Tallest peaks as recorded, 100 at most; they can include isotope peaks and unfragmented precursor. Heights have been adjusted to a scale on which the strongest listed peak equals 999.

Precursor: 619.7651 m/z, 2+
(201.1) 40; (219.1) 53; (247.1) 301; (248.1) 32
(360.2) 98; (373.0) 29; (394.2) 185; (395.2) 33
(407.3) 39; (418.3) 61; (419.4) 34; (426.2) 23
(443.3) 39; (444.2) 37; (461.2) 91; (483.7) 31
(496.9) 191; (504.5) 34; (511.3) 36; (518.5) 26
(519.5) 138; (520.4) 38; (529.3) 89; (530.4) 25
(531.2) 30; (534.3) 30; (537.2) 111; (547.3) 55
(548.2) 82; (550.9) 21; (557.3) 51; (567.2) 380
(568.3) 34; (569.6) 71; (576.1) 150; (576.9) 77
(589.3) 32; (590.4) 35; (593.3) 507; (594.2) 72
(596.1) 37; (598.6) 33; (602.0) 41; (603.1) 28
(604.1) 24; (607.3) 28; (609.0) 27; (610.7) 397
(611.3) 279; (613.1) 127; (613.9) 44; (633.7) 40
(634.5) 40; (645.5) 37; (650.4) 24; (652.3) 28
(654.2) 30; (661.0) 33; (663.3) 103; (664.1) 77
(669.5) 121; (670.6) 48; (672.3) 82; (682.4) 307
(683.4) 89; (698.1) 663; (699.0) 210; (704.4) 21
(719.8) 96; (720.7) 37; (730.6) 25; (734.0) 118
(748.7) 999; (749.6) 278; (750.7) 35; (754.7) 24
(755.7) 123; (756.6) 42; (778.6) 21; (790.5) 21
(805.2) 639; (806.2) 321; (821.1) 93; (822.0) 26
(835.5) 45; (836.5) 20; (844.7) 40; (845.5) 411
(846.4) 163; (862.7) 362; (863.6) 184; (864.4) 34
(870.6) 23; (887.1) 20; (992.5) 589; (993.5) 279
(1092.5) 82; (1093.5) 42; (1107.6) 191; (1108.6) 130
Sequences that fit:
- MDFYDC(cam)FLK (near certain)
PTMs: carbamidomethylation on C6
Chemical formula: C57H79N11O16S2
Precursor mass error: +0.7 ppm
Backbone bonds with an ion: 7 of 8
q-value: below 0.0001
Neutral mass: 1237.516 Da
Fragment matches: a2+ = 219.1; b2+ = 247.1; b3+ = 394.2; b3+ 13C = 395.2; y3+ = 407.3; y7++ = 496.9; a4+ = 529.3; b4+ = 557.3; y4+ = 567.2; y4+ 13C = 568.3; parent-H2O++ = 610.7; b5-H2O+ = 654.2; b5+ = 672.3; y5+ = 682.4; y5+ 13C = 683.4; y6+ = 845.5; y6+ 13C = 846.4; y7+ = 992.5; y7+ 13C = 993.5; b8+ = 1092.5; b8+ 13C = 1093.5; y8+ = 1107.6; y8+ 13C = 1108.6

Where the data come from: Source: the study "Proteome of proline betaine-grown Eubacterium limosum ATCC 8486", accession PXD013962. The analysed material came from Eubacterium limosum. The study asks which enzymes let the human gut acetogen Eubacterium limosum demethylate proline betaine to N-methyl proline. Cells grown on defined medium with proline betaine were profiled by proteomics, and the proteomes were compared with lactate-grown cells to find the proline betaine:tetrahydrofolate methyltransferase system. Sample details: strain: ATCC 8486; material: cells; medium: defined medium with 50 mM proline betaine; treatment: growth substrate proline betaine. Digested with trypsin. Acquired on Orbitrap Fusion. MS2 resolution: low (0.5 m/z tolerance).